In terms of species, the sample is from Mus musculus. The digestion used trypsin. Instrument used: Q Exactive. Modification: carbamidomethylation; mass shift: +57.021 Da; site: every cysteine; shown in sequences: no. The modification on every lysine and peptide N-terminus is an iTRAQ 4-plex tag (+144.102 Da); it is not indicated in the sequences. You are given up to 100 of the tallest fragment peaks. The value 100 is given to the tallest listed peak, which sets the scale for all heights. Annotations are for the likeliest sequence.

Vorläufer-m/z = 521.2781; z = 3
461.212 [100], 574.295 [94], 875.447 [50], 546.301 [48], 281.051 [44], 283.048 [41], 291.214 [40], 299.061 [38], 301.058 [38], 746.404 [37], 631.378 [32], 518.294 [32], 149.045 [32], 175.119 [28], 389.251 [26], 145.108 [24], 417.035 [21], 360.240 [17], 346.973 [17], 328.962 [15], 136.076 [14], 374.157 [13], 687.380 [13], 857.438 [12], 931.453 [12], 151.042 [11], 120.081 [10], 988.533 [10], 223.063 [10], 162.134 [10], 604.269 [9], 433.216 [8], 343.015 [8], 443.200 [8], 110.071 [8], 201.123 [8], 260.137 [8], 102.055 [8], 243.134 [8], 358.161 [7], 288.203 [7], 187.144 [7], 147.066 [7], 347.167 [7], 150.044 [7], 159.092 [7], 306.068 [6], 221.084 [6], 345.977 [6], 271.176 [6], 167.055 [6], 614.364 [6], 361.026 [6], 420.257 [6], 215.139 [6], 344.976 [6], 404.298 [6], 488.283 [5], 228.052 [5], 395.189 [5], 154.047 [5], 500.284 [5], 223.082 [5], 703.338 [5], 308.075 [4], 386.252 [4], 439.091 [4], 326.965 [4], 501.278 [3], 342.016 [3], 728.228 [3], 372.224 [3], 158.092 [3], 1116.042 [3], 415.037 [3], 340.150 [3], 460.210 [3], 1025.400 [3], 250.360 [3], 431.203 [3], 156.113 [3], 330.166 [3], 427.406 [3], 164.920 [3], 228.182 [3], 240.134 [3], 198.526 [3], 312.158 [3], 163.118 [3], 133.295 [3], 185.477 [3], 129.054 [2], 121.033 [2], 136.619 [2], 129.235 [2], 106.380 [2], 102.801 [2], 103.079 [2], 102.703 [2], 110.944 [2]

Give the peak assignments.
102.055 imm E; 145.108 cleaved tag; 158.092 y1-17; 175.119 y1; 187.144 TL-28 internal; 215.139 TL internal; 243.134 LE internal; 260.137 b1; 271.176 y2-17; 288.203 y2; 340.150 LED-18 internal; 347.167 b2; 358.161 LED internal; 372.224 y3-17; 389.251 y3; 433.216 a3; 443.200 b3-18; 461.212 b3; 500.284 y4-18; 518.294 y4; 546.301 a4; 574.295 b4; 631.378 y5; 687.380 b5; 746.404 y6; 857.438 y7-18; 875.447 y7; 931.453 b7; 988.533 y8

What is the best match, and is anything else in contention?
N(deam)SNILEDLETLR
P(correct): 0.98
Also possible: -

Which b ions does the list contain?
b1, b2, b3, b4, b5 and b7.

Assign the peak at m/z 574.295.
The annotation at m/z 574.295 is b4, which stands for the first 4 residues (NSNI), charge 1+.

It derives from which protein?
Coatomer subunit delta (Arcn1, Q5XJY5), residues 73 to 84.

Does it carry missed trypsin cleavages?
Count: 0.